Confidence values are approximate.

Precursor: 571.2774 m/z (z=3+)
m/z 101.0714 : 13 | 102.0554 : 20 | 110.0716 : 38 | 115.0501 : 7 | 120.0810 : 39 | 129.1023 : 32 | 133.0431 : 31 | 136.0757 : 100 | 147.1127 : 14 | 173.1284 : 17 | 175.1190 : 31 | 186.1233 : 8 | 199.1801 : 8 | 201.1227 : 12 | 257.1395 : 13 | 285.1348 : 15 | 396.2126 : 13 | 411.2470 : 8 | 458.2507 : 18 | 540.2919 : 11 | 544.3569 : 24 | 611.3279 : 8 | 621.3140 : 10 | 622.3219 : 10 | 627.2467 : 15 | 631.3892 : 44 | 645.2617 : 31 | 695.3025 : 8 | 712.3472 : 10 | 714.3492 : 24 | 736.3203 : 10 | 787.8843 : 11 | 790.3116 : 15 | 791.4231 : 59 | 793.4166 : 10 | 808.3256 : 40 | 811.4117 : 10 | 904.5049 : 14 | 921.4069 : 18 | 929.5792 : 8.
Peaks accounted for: {"175.1190": "y1+", "544.3569": "y5+", "631.3892": "y6+", "791.4231": "y7+", "396.2126": "y7++", "904.5049": "y8+", "714.3492": "y13++", "787.8843": "y14++", "285.1348": "b2+", "645.2617": "b6+", "808.3256": "b7+", "921.4069": "b8+", "627.2467": "b6-H2O+", "790.3116": "b7-H2O+", "257.1395": "a2+", "102.0554": "Imm-E", "110.0716": "Imm-H", "120.0810": "Imm-F", "133.0431": "Imm-C(cam)", "136.0757": "Imm-Y"}
Likeliest peptide: HFSGESYLC(cam)SGALKR - 99%
Formula: C74H114N22O23S | Calculated monoisotopic mass: 1710.8148 Da | Precursor mass error: -2.6 ppm | Cleavages seen: 8 of 14 | Protein: Protein MMS22-like (MMS22L, Q6ZRQ5) | Residues: 41-55 | Neutral mass: 1710.810 Da

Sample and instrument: The sample was obtained from Homo sapiens. Sample conditions: extract: K-GG peptide immunoprecipitation; dose: 15 mg protein input. Proteolytic enzyme: trypsin. Spectra were acquired by HCD fragmentation.